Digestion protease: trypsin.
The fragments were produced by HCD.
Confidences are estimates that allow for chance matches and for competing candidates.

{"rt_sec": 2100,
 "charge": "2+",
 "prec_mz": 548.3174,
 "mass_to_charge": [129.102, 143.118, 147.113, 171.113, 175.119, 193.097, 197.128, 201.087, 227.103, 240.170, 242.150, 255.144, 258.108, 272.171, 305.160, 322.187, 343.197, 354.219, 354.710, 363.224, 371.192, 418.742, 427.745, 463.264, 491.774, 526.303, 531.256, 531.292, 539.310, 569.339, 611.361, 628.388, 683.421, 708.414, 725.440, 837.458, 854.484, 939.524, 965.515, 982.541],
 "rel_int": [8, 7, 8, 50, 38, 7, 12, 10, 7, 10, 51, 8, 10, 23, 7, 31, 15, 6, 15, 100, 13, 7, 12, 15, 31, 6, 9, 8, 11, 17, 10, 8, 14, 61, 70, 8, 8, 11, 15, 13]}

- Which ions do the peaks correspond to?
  {"y1 +R": 175.119, "y2 +P": 272.171, "y5 +TVR": 628.388, "y6 +P": 725.440, "y6(2+)": 363.224, "y7 +E": 854.484, "y7(2+)": 427.745, "y8(2+) +A": 463.264, "y9 +G": 982.541, "y9(2+)": 491.774, "b2 +LG": 171.113, "b3 +A": 242.150, "b4 +E": 371.192, "y2-17": 255.144, "y5-17": 611.361, "y6-17": 708.414, "y6-18(2+)": 354.219, "y6-17(2+)": 354.710, "y7-17": 837.458, "y7-18(2+)": 418.742, "y9-17": 965.515, "a2": 143.118, "a4": 343.197, "prec-18(2+)": 539.310, "int AE": 201.087, "int EP": 227.103, "int GAE": 258.108}

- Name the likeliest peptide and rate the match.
  LGAEPTVRPR
Posterior probability: 0.99

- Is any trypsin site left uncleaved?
  Zero.

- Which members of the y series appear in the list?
  y1, y2, y5, y6, y7, y8 and y9.

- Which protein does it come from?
  Tau-tubulin kinase 1 (TTBK1, Q5TCY1), residues 587 to 596.